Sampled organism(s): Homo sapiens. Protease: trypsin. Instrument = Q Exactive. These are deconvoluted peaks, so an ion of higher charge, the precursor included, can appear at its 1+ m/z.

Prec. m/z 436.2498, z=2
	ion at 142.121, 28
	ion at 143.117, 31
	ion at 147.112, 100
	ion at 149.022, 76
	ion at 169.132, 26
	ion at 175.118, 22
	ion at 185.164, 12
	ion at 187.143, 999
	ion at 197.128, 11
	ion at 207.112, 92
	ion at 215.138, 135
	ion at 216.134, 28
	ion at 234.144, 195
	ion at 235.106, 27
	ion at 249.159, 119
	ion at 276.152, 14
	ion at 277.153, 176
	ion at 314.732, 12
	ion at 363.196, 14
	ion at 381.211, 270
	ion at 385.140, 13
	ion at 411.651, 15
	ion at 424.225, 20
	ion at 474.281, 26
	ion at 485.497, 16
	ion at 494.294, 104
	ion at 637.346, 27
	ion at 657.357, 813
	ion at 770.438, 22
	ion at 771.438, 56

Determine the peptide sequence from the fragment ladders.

A precursor at m/z 436.2498 with charge 2+ means a neutral mass of 870.485 Da.

y series, C-terminal end first, starting from the mass of water plus a proton (19.018):
y1 147.112: +128.094 = K
y2 234.144: +87.032 = S
y3 381.211: +147.067 = F
y4 494.294: +113.083 = L/I
y5 657.357: +163.063 = Y
y6 770.438: +113.081 = L/I
Step from the last y ion to MH+: 101.05 = T

Calculated mass 870.485 Da; matched peptide TIYLFSK. Caveat: nothing in these steps tells L from I.

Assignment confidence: very high, 99%
Annotated peaks: 187.143 a2, 657.357 y5, 381.211 y3, 234.144 y2, 277.153 int IY, 215.138 b2, 249.159 int IY-CO, 494.294 y4, 147.112 y1, 207.112 int FS-CO, 216.134 y2-H2O, 235.106 int FS, 770.438 y6, 197.128 b2-H2O